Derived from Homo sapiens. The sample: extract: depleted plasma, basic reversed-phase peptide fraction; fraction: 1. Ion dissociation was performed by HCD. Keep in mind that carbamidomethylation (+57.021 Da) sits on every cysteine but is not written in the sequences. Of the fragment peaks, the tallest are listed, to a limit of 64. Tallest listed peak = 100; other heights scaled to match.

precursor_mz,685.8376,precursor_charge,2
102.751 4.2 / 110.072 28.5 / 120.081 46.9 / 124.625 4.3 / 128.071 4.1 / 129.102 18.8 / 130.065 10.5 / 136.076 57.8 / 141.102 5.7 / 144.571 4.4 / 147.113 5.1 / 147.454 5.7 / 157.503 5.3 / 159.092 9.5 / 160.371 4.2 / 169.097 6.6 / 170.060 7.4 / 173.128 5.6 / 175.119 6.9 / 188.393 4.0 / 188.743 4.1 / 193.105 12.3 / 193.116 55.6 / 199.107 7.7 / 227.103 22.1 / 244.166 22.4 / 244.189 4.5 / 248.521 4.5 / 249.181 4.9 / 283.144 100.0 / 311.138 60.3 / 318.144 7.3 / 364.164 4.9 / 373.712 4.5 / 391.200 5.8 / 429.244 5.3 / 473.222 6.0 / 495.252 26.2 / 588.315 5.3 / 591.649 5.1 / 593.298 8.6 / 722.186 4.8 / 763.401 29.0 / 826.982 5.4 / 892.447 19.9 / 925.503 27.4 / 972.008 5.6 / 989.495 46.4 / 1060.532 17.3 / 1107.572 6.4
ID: YFAPEGLTTM(ox)PK (0.99)
Formula: C63H95N13O19S; Precursor error: +1.4 ppm; Cleavages seen: 8 of 11; Organism: Homo sapiens; Observed mass: 1369.661 Da
Labelled peaks:
102.751 4.2 ? / 110.072 28.5 ? / 120.081 46.9 imm F / 124.625 4.3 ? / 128.071 4.1 ? / 129.102 18.8 y1-H2O / 130.065 10.5 ? / 136.076 57.8 imm Y / 141.102 5.7 internal AP-CO / 144.571 4.4 ? / 147.113 5.1 y1 / 147.454 5.7 ? / 157.503 5.3 ? / 159.092 9.5 ? / 160.371 4.2 ? / 169.097 6.6 internal AP / 170.060 7.4 ? / 173.128 5.6 ? / 175.119 6.9 ? / 188.393 4.0 ? / 188.743 4.1 ? / 193.105 12.3 ? / 193.116 55.6 ? / 199.107 7.7 internal PE-CO / 227.103 22.1 internal PE / 244.166 22.4 y2 / 244.189 4.5 ? / 248.521 4.5 ? / 249.181 4.9 ? / 283.144 100.0 a2 / 311.138 60.3 b2 / 318.144 7.3 ? / 364.164 4.9 b3-H2O / 373.712 4.5 ? / 391.200 5.8 y3 / 429.244 5.3 ? / 473.222 6.0 ? / 495.252 26.2 y9++ / 588.315 5.3 ? / 591.649 5.1 ? / 593.298 8.6 y5 / 722.186 4.8 ? / 763.401 29.0 y7 / 826.982 5.4 ? / 892.447 19.9 y8 / 925.503 27.4 y9-CH4SO / 972.008 5.6 ? / 989.495 46.4 y9 / 1060.532 17.3 y10 / 1107.572 6.4 ?